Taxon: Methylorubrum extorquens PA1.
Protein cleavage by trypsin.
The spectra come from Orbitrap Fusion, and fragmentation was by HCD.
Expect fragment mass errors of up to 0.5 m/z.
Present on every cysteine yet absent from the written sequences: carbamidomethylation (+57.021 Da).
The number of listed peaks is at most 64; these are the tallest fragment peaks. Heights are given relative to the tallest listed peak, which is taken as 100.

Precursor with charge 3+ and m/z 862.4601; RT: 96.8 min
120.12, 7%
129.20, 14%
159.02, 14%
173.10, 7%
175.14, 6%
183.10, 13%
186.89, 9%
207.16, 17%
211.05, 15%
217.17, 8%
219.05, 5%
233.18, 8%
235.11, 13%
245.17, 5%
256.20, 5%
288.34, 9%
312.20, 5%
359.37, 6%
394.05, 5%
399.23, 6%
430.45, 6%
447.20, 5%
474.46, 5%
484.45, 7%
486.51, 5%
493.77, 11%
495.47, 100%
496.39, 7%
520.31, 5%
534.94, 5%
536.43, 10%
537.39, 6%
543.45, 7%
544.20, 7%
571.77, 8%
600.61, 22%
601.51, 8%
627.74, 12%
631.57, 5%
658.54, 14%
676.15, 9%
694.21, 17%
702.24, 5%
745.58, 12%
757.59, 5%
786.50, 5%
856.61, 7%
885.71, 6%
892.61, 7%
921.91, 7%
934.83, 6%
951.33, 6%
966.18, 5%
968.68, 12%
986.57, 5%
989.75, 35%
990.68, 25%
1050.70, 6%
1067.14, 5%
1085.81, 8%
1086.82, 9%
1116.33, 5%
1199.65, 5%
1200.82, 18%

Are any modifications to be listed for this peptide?
Negative.

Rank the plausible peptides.
KPGVAFDAVTVGEDPLPFSDLAALR, 99%

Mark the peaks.
120.12  imm. F
175.14  y1
288.34  y2
359.37  y3
430.45  y4
493.77  b10^2
495.47  y9^2
571.77  b12^2
600.61  y11^2 or b6
627.74  b13-H2O^2
658.54  y6
694.21  b14^2
745.58  y7
786.50  b8
885.71  b9
892.61  y8
968.68  b10-H2O
986.57  b10
989.75  y9
990.68  y9 13C
1067.14  y20^2

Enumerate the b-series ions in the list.
b8, b9, b10, b12 and b14.

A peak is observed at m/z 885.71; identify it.
Peak at m/z 885.71, assigned b9: the first 9 residues (KPGVAFDAV), charge 1+.

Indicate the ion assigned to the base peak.
The peak at m/z 495.47 is assigned to y9^2, which represents the last 9 residues (PFSDLAALR), charge 2+.

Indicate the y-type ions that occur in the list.
y1, y2, y3, y4, y6, y7, y8, y9 and y20.